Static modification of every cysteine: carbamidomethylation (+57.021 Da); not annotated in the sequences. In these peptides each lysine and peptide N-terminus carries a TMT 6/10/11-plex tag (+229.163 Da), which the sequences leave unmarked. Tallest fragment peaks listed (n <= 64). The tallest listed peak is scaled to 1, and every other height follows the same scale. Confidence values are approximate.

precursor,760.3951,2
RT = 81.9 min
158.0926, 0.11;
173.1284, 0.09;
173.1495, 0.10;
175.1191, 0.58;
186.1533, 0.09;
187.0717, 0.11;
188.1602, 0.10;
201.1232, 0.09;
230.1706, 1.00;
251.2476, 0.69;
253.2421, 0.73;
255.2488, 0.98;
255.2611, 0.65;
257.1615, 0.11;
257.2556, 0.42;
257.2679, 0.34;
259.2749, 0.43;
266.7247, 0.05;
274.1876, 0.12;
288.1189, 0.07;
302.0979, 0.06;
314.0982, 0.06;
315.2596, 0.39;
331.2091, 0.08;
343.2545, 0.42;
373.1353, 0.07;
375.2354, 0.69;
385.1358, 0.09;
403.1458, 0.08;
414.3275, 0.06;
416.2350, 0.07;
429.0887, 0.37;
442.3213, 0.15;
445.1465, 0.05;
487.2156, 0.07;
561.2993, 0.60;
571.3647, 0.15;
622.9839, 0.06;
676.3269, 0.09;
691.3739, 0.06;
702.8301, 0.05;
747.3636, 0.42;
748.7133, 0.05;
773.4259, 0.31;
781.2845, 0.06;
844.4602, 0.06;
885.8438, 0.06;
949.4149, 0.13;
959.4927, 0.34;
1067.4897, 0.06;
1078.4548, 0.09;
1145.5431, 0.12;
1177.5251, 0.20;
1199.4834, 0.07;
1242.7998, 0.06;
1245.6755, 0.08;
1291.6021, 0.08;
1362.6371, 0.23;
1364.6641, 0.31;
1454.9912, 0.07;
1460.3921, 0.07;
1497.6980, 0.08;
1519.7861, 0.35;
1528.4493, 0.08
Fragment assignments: 175.1191 (y1), 274.1876 (y2), 375.2354 (y3), 561.2993 (y5), 676.3269 (y6), 747.3636 (y7), 949.4149 (y9), 1078.4548 (y10), 1177.5251 (y11), 343.2545 (b1), 442.3213 (b2), 571.3647 (b3), 773.4259 (b5), 844.4602 (b6), 959.4927 (b7), 1145.5431 (b9), 158.0926 (y1-NH3), 257.1615 (y2-NH3), 315.2596 (a1), 414.3275 (a2), 1519.7861 (parent), 288.1189 (internal-ADT), 302.0979 (internal-DAD), 373.1353 (internal-DADA), 403.1458 (internal-ESDA), 230.1706 (cleaved tag)
Sequence: LVESDADADTVR
Est. probability: 99%
Modified residues: only the fixed ones
Chemical formula: C60[13C]4H107N16[15N]O25
Calculated monoisotopic mass: 1518.7729 Da
Mass error: +1.8 ppm
Matched intensity: 49%
Neutral mass: 1518.776 Da
Residues whose order the peaks leave open: S4-D5, A8-D9

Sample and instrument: Sample organism: Cyprinodon variegatus. Experimental condition: run type: fraction series; material: liver; sex: male; TMT mix: 5 ethinyl estradiol 100 ng/L pools and 5 solvent control (DMSO) pools; time: 7 days exposure. Digestion of the proteins employed trypsin. Spectra from LTQ Orbitrap Elite.